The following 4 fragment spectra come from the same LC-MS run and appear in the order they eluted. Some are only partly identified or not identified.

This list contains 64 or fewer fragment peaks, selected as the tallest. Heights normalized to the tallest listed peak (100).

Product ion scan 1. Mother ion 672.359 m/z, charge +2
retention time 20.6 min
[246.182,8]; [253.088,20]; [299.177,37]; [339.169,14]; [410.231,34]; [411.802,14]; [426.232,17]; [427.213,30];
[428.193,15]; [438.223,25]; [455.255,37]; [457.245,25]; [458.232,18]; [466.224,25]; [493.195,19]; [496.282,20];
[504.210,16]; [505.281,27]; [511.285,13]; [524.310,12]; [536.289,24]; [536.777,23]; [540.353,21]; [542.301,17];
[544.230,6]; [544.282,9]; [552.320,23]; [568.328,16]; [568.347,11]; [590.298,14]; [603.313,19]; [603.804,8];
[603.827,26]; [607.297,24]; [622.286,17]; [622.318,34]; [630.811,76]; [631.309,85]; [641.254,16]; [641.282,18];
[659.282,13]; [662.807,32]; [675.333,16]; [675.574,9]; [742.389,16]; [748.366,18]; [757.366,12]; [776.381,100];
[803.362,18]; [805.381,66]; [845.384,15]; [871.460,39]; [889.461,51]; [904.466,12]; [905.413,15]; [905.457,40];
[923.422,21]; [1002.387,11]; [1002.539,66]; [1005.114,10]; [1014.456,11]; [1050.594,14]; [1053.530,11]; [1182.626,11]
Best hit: GGNILLTDQGEVK
Match confidence: highly likely, 90%
Calculated monoisotopic mass: 1342.7092 Da
Matched intensity: 16%
Cleavages seen: 4 of 12
Stretches of unproven order: G1-L5, D8-E11, V12-K13
Fragment annotation:
y2 246.182
y6 675.333
y7 776.381
y8 889.461
b6 568.347
y8-H2O 871.460
a6 540.353

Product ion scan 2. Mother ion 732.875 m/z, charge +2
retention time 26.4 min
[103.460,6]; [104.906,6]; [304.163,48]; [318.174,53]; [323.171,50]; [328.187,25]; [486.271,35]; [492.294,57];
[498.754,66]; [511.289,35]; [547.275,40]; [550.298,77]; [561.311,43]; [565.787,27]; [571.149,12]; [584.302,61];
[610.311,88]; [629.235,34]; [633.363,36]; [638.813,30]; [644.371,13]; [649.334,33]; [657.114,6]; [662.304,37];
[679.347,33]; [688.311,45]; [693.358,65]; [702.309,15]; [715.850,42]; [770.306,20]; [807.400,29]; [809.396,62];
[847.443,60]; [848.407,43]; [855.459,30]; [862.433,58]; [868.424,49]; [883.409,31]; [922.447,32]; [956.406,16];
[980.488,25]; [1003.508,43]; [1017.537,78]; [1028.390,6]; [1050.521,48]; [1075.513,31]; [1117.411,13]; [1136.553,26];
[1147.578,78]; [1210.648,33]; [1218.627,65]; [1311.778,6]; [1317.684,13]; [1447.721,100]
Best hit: VFAPAATQEEVFR
Match confidence: highly likely, 95%
Calculated monoisotopic mass: 1463.7409 Da
Matched intensity: 14%
Cleavages seen: 6 of 12
Source protein: Kinesin KP1 (LOC107767195, A0A1S3XPM5)
Stretches of unproven order: V1-A3, A6-T7, E10-R13
Fragment annotation:
y4 550.298
y5 679.347
y6 807.400
y9 1050.521
y10 1147.578
b5 486.271

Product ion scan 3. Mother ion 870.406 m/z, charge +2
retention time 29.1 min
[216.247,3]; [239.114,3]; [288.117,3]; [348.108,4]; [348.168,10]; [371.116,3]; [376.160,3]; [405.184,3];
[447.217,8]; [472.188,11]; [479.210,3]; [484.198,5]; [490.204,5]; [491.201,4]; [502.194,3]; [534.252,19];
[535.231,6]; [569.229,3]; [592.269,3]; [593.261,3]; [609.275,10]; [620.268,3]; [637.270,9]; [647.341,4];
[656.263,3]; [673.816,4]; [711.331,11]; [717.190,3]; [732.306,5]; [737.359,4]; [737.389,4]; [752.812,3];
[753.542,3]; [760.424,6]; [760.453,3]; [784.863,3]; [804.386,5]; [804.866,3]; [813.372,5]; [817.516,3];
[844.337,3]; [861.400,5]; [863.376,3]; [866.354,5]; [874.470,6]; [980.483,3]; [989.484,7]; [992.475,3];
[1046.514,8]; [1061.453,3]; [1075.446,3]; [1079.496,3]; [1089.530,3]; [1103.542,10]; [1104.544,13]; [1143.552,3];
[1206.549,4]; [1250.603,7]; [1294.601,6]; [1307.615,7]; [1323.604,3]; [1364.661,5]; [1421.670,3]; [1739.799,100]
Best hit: not identified

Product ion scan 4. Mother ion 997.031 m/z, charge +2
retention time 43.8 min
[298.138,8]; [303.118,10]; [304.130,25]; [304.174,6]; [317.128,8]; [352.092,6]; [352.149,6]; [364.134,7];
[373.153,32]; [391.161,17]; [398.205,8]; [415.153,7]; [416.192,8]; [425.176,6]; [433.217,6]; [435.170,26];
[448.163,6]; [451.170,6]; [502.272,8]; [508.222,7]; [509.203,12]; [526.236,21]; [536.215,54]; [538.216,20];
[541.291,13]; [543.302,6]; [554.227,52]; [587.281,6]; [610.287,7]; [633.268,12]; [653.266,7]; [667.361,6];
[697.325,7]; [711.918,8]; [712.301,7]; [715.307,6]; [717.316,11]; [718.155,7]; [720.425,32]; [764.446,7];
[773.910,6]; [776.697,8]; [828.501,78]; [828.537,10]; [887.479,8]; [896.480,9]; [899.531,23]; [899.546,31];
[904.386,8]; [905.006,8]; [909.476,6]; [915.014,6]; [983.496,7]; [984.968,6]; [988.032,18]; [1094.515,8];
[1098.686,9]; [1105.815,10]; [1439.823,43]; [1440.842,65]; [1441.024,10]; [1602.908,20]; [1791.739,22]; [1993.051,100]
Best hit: MATSYPSGTVVAPMAGLLVK
Match confidence: highly likely, 90%
Calculated monoisotopic mass: 1992.0424 Da
Matched intensity: 52%
Cleavages seen: 5 of 19
Stretches of unproven order: M1-T3, P6-V11, P13-K20
Fragment annotation:
y8 828.501
y9 899.531
y15 1439.823
y15^2 720.425
y16 1602.908
b3 304.130
b4 391.161
b5 554.227
b11 1094.515
y15-NH3^2 711.918
y18-NH3^2 887.479
b4-H2O 373.153
b5-H2O 536.215
b6-H2O 633.268
prec-H2O^2 988.032
prec 1993.051
internal TSY 352.149

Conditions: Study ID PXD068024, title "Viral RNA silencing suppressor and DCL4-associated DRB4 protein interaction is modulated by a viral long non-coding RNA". Species: Nicotiana benthamiana. The study searches for host protein partners of the beet necrotic yellow vein virus silencing suppressor p14 in Nicotiana benthamiana leaves. Partners were captured by anti-Flag immunoprecipitation of transiently expressed Flag-p14 (against untagged p14) and by TurboID proximity labelling of TurboID-EYFP-p14 (against TurboID-EYFP), three biological replicates per construct, followed by LC-MS/MS. Sample details: material: leaf; treatment: TurboID-EYFP-p14 (bait); extract: streptavidin enrichment of biotinylated proteins; dose: 200 µM biotin; time: 40 h post-infiltration plus 6 h biotin; method: timsTOF Pro 2, DDA. Digestion enzyme: trypsin.